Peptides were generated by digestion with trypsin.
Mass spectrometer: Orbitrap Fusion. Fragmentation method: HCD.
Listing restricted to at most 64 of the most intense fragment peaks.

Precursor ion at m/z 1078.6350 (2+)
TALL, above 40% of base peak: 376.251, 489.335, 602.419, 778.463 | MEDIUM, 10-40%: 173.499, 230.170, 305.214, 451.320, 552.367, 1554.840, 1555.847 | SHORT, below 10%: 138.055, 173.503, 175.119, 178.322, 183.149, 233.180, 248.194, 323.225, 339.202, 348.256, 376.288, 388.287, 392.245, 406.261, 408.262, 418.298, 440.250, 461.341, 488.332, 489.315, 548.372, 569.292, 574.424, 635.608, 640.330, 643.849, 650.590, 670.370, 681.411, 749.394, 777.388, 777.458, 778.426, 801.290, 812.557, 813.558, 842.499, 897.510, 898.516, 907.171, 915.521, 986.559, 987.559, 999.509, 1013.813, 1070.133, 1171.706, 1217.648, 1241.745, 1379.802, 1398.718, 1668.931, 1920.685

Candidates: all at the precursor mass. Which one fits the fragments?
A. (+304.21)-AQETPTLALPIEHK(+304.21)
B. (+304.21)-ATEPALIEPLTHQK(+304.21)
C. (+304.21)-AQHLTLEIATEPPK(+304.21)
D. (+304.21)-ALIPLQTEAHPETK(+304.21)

It's D: (+304.21)-ALIPLQTEAHPETK(+304.21). b and y ion matches: 2 for A, 2 for B, 3 for C and 12 for D.

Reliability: confident, 99%
Labelled peaks: 451.320: y1 | 552.367: y2 | 681.411: y3 | 778.463: y4 | 915.521: y5 | 986.559: y6 | 1554.840: y11 | 376.251: b1 | 489.335: b2 | 602.419: b3 | 812.557: b5 | 1241.745: b9 | 897.510: y5-H2O | 348.256: a1 | 461.341: a2 | 574.424: a3 | 339.202: internal PLQ | 440.250: internal PLQT | 569.292: internal PLQTE | 640.330: internal PLQTEA | 305.214: intact tag | 813.558: b5 isotope | 987.559: y6 isotope | 1555.847: y11 isotope